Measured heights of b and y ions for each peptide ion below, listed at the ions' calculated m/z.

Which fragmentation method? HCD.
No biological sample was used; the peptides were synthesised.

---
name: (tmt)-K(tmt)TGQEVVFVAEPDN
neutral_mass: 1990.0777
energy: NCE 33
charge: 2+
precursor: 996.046
mass: [133.061, 248.088, 345.140, 474.183, 587.428, 600.871, 674.405, 688.476, 723.940, 745.497, 759.458, 823.980, 873.556, 1002.598, 1101.667, 1200.735, 1347.804, 1446.872, 1517.909, 1646.952]
y: [2, 14, 76, 3, 6, 96, 100, 2, 46, 2, 28, 15, 2, 7, 10, 12, 10, 6, 4, 5]
assignment: ["y1", "y2", "y3", "y4", "b1", "b7++", "b8++", "b2", "b9++", "b3", "b10++", "b11++", "b4", "b5", "b6", "b7", "b8", "b9", "b10", "b11"]

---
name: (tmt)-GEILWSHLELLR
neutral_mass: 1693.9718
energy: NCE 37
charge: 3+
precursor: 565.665
mass: [175.119, 287.192, 288.203, 390.740, 401.287, 416.234, 434.256, 526.790, 527.296, 529.318, 530.330, 583.332, 583.838, 642.402, 643.414, 647.853, 704.395, 704.901, 780.473, 828.482, 867.505, 915.514, 1053.584, 1166.668]
y: [24, 3, 5, 35, 15, 36, 12, 10, 8, 76, 62, 4, 4, 96, 100, 11, 3, 2, 36, 21, 50, 33, 19, 4]
assignment: ["y1", "b1", "y2", "y6++", "y3", "b2", "y7++", "b7++", "y8++", "b3", "y4", "b8++", "y9++", "b4", "y5", "b9++", "b10++", "y11++", "y6", "b5", "y7", "b6", "y8", "y9"]

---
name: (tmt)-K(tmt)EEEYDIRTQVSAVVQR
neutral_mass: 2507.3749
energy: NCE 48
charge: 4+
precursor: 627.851
mass: [175.119, 294.218, 303.178, 358.739, 402.246, 423.260, 487.782, 501.314, 569.313, 572.352, 587.428, 626.827, 628.875, 646.351, 659.383, 670.030, 683.369, 758.452, 811.943, 886.510, 896.963, 925.507, 987.558, 1004.541, 1252.646]
y: [72, 6, 10, 11, 9, 22, 25, 11, 10, 14, 7, 100, 70, 12, 38, 4, 11, 18, 3, 11, 3, 4, 18, 3, 9]
assignment: ["y1", "b1++", "y2", "b2++", "y3", "b3++", "b4++", "y4", "b5++", "y5", "b1", "b6++", "y11++", "b12+++", "y6", "b13+++", "b7++", "y7", "b9++", "y8", "y15++", "b11++", "y9", "b13++", "b6"]

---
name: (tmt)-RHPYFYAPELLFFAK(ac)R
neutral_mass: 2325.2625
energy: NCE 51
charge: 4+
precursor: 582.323
mass: [175.119, 262.169, 310.695, 345.224, 386.271, 392.227, 416.262, 465.761, 466.259, 523.330, 547.293, 563.330, 582.811, 695.859, 710.398, 783.446, 823.482, 930.515, 1093.578, 1164.615]
y: [59, 8, 11, 17, 31, 66, 52, 100, 41, 11, 88, 82, 55, 16, 61, 10, 18, 21, 13, 9]
assignment: ["y1", "b2++", "b3++", "y2", "b1", "b4++", "y3", "b5++", "y11+++", "b2", "b6++", "y4", "b7++", "b9++", "y5", "b4", "y6", "b5", "b6", "b7"]

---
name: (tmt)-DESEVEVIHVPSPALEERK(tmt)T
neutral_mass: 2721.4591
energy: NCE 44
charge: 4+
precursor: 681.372
mass: [317.216, 345.197, 381.737, 474.240, 477.323, 502.801, 538.319, 561.272, 586.845, 630.361, 633.424, 634.322, 678.391, 678.888, 683.856, 690.314, 728.422, 762.467, 789.383, 918.425, 1004.594, 1017.494, 1075.631, 1130.578, 1172.684, 1259.716, 1356.768]
y: [7, 25, 13, 23, 13, 1, 2, 19, 24, 10, 4, 2, 1, 41, 1, 100, 6, 3, 52, 97, 2, 35, 2, 10, 5, 2, 8]
assignment: ["y3++", "b1", "y4++", "b2", "y2", "y6++", "y7++", "b3", "y8++", "y9++", "y3", "b9++", "y16+++", "y10++", "b10++", "b4", "y11++", "y4", "b5", "b6", "y6", "b7", "y7", "b8", "y8", "y9", "y10"]

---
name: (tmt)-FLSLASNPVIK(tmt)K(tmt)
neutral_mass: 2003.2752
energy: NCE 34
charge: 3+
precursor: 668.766
mass: [367.270, 376.276, 377.239, 423.812, 490.323, 521.873, 577.355, 578.895, 622.411, 657.929, 690.439, 714.471, 733.534, 757.987, 761.476, 814.529, 815.011, 846.618, 848.508, 945.686, 962.551, 1042.739, 1156.782, 1158.672, 1243.814]
y: [9, 30, 36, 17, 23, 100, 19, 18, 21, 33, 25, 16, 28, 39, 24, 27, 34, 27, 15, 4, 30, 15, 2, 3, 3]
assignment: ["y2++", "y1", "b1", "y3++", "b2", "y5++", "b3", "y6++", "y7++", "y8++", "b4", "y9++", "y2", "y10++", "b5", "y11++", "b11++", "y3", "b6", "y4", "b7", "y5", "y6", "b9", "y7"]

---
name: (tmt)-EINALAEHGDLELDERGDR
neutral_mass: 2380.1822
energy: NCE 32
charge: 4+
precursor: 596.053
mass: [175.119, 252.138, 316.659, 347.167, 359.213, 430.715, 471.224, 472.297, 514.238, 537.917, 551.778, 554.303, 575.611, 582.814, 586.340, 609.291, 637.802, 640.328, 657.377, 696.870, 706.332, 736.364, 761.391, 770.461, 770.853, 806.372, 841.498, 875.446, 970.541]
y: [10, 5, 100, 2, 2, 6, 22, 3, 3, 6, 8, 6, 2, 2, 10, 3, 22, 5, 19, 2, 13, 2, 5, 5, 6, 10, 5, 11, 6]
assignment: ["y1", "y4++", "y5++", "y3", "b1", "y7++", "y12+++", "b2", "y13+++", "y14+++", "y9++", "b8++", "y15+++", "b9++", "b3", "y10++", "y11++", "b10++", "b4", "b11++", "y12++", "b18+++", "b12++", "b5", "y13++", "y14++", "b6", "b14++", "b7"]